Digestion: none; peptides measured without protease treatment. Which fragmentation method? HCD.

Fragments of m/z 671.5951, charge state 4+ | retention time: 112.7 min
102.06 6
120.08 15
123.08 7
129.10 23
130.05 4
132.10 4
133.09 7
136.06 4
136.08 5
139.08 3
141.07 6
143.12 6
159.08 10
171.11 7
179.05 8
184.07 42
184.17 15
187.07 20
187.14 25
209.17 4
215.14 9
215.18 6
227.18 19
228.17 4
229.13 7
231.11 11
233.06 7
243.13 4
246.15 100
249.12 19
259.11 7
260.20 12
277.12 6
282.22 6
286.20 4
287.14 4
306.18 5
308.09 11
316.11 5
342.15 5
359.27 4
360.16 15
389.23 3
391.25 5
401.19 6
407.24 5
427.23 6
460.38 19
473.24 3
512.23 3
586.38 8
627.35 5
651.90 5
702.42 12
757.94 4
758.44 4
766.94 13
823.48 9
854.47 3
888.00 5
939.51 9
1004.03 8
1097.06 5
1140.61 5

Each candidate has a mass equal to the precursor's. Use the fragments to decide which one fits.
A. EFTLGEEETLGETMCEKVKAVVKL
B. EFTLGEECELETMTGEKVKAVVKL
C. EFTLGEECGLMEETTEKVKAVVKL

B.

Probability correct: 99%
Fragment ions:
  132.10 y1
  260.20 y2
  359.27 y3
  586.38 y11(2+)
  391.25 y11(3+)
  651.90 y12(2+)
  702.42 y13(2+)
  766.94 y14(2+)
  823.48 y15(2+)
  888.00 y16(2+)
  939.51 y17(2+)
  1004.03 y18(2+)
  1097.06 y20(2+)
  277.12 b2
  757.94 y14-18(2+)
  259.11 b2-18
  360.16 b3-18
  473.24 b4-18
  102.06 a1
  249.12 a2
  316.11 int(GEE)
  120.08 Imm-F
  758.44 y14-18(2+) isotope